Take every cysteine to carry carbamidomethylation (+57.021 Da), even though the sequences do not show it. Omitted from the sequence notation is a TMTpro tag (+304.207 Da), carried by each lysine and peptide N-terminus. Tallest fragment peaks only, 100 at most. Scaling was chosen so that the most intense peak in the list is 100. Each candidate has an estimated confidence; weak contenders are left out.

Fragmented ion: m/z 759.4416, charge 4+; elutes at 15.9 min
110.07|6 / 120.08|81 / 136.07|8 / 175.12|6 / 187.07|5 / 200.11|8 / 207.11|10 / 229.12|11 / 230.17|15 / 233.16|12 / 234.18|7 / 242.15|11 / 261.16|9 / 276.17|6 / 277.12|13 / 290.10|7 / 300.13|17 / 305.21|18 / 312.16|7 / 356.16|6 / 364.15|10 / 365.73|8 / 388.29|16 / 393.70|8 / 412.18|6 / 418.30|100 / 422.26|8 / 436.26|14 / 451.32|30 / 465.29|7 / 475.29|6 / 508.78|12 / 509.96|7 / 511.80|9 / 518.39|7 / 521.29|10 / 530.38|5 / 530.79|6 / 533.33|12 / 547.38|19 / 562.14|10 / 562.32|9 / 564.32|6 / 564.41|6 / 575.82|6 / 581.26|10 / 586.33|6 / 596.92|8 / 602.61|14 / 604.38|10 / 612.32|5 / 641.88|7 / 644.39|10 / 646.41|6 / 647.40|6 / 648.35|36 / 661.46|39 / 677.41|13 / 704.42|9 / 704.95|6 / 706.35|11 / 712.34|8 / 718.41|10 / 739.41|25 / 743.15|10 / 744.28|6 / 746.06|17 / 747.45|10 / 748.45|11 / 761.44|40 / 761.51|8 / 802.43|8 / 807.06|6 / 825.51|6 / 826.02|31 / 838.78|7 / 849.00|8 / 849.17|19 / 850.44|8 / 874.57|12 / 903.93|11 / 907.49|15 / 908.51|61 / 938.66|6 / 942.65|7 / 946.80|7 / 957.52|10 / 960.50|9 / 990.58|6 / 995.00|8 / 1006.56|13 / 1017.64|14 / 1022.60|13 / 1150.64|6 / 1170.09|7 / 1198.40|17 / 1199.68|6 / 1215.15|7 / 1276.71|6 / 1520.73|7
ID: LDDLFLESFEITDVKPLK
Posterior probability: 99%
Chemical formula: C123[13C]21H231N23[15N]6O40; Share of listed intensity explained: 41%; Bonds covered: 14 of 17; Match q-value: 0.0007; Protein match: RNA-binding protein PNO1 (PNO1, Q9NRX1); Protein positions: 155-172
Identified fragments: 418.30 (b1), 120.08 (imm(F)), 908.51 (b5), 761.44 (b4), 661.46 (y3), 648.35 (b3), 826.02 (y9^2), 451.32 (y1), 547.38 (y4^2), 305.21 (whole tag), 533.33 (b2), 748.45 (int TDVK), 364.15 (int ESF), 596.92 (y5^2), 761.51 (y8^2), 647.40 (int DVK), 704.95 (y7^2), 564.41 (y2), 1150.64 (b7)

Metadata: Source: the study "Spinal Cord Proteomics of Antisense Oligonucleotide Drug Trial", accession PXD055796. The sample originates from Homo sapiens. The sample: run type: fraction series; material: spinal cord tissue; extract: high-pH reversed-phase peptide fraction; fraction: 06. The digesting enzyme was trypsin. Fragmentation was carried out by HCD, with Orbitrap Astral as the instrument.